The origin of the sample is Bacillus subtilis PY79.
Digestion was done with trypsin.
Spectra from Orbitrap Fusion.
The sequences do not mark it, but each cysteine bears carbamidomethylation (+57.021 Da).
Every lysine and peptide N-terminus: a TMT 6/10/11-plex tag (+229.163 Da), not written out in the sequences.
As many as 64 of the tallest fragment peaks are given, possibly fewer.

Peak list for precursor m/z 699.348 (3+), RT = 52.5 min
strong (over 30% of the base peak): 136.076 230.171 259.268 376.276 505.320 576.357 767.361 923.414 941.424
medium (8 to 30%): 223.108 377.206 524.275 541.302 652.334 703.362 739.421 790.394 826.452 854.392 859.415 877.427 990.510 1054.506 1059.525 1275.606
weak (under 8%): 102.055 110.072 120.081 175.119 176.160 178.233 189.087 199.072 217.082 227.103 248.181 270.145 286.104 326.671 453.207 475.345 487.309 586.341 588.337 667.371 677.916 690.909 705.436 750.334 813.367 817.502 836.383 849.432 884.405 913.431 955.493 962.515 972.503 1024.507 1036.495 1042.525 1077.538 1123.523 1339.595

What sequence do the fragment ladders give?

The 3+ precursor at m/z 699.348 corresponds to a neutral mass of 2095.022 Da.

The y ladder begins at 19.018 (water plus a proton) and is read from the C-terminus:
y1 376.276: +357.258 = K(+229.16)
y2 505.320: +129.044 = E
y3 576.357: +71.037 = A
y4 739.421: +163.064 = Y
y5 826.452: +87.031 = S
y6 955.493: +129.041 = E
y7 1042.525: +87.032 = S
From the last y ion to the whole peptide (MH+): 1053.50 = unidentified residues

b series, N-terminal end first, starting from the mass of a proton (1.007):
b1 377.206: +376.199 = M(+15.99) with the terminal +229.16
b2 524.275: +147.069 = F
b3 652.334: +128.059 = Q
b4 767.361: +115.027 = D
b5 854.392: +87.031 = S
b6 941.424: +87.032 = S
b7 1054.506: +113.082 = L/I

M(ox)FQDSSLSESYAEK, calculated mass 2095.019 Da, is the peptide that was matched. The steps do not tell L from I, so the letters chosen there are not shown by the ladders.

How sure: 0.99
Interpreted peaks: y1 at 376.28 | y2 at 505.32 | y3 at 576.36 | y4 at 739.42 | y5 at 826.45 | y6 at 955.49 | y7 at 1042.53 | b1 at 377.21 | b2 at 524.28 | b3 at 652.33 | b4 at 767.36 | b5 at 854.39 | b6 at 941.42 | b7 at 1054.51 | y2-H2O at 487.31 | y7-H2O at 1024.51 | b3-CH4SO at 588.34 | b4-CH4SO at 703.36 | b4-NH3 at 750.33 | b5-CH4SO at 790.39 | b5-H2O at 836.38 | b6-CH4SO at 877.43 | b6-H2O at 923.41 | b7-CH4SO at 990.51 | b7-H2O at 1036.50 | b8-CH4SO at 1077.54 | b8-H2O at 1123.52 | b10-H2O at 1339.60 | a6 at 913.43 | internal-SE-CO at 189.09 | internal-SE-H2O at 199.07 | internal-SE at 217.08 | Imm-E at 102.06 | Imm-F at 120.08 | Imm-Y at 136.08 | tag ion at 230.17